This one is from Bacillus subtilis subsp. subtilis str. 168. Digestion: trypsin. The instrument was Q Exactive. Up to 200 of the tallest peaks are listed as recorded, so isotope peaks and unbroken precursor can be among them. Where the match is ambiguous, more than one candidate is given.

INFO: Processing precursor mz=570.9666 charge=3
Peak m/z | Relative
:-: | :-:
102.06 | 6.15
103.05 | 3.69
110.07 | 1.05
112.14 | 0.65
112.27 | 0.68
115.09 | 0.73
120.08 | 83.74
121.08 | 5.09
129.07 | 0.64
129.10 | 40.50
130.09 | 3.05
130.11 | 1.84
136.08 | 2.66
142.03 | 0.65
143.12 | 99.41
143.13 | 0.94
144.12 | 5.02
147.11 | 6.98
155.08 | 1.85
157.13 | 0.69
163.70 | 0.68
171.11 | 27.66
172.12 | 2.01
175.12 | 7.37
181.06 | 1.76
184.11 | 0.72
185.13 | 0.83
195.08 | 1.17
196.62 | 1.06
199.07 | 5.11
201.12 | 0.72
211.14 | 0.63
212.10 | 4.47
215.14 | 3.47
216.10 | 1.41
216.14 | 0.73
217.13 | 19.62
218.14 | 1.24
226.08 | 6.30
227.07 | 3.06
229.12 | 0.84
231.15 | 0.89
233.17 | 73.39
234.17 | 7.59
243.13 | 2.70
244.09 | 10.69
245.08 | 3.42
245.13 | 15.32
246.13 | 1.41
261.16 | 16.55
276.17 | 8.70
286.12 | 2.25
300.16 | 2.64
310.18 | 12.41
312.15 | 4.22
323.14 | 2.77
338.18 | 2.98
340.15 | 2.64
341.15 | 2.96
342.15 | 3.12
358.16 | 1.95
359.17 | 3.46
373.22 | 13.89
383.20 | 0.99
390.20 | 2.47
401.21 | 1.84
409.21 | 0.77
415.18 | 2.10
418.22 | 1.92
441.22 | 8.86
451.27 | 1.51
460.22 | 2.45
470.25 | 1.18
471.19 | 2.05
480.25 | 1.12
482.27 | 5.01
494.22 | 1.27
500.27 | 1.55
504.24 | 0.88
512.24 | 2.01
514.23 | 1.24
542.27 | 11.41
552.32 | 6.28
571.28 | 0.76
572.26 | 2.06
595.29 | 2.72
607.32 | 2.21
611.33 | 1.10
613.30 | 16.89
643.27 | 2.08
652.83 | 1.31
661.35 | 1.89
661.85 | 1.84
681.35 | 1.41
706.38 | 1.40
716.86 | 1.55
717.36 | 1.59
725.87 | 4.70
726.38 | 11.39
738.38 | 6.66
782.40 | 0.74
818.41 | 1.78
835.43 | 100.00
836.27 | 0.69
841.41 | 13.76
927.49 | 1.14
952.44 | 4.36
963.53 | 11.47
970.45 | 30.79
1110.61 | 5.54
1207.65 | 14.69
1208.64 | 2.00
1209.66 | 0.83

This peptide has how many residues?
14 amino acid residues.

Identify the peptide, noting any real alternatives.
FIENPFKPGETLYR
Match probability: 99%

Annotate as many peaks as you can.
immonium E: 102.06
immonium F: 120.08
immonium F M+1: 121.08
immonium Y: 136.08
int. PG: 155.08
y1: 175.12
int. NP-28: 184.11
int. NP: 212.10
int. TL: 215.14
int. EN-28: 216.10
int. TL M+1: 216.14
int. PF-28: 217.13
int. PF-28 M+1: 218.14
int. EN-18: 226.08
a2: 233.17
a2 M+1: 234.17
int. IE: 243.13
int. EN: 244.09
int. PF: 245.13
int. PF M+1: 246.13
b2: 261.16
int. FK: 276.17
y2: 338.18
int. NPF: 359.17
int. PFK: 373.22
b3: 390.20
int. GETL: 401.21
y7-18^2+: 409.21
y7^2+: 418.22
y3: 451.27
y8^2+: 482.27
b4: 504.24
y4: 552.32
y11-17^2+: 652.83
y11^2+: 661.35
y11^2+ M+1: 661.85
y5: 681.35
y12-18^2+: 716.86
y12-17^2+: 717.36
y12^2+: 725.87
y6: 738.38
y13^2+: 782.40
y7-17: 818.41
y7: 835.43
y8: 963.53
y9: 1110.61
y10: 1207.65

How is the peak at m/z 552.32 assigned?
mz=552.32; ion=y4; description=the last 4 residues (TLYR), charge 1+

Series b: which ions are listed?
b2, b3 and b4.

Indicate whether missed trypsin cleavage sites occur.
Zero missed sites.

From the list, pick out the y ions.
y1, y2, y3, y4, y5, y6, y7, y8, y9, y10, y11, y12 and y13.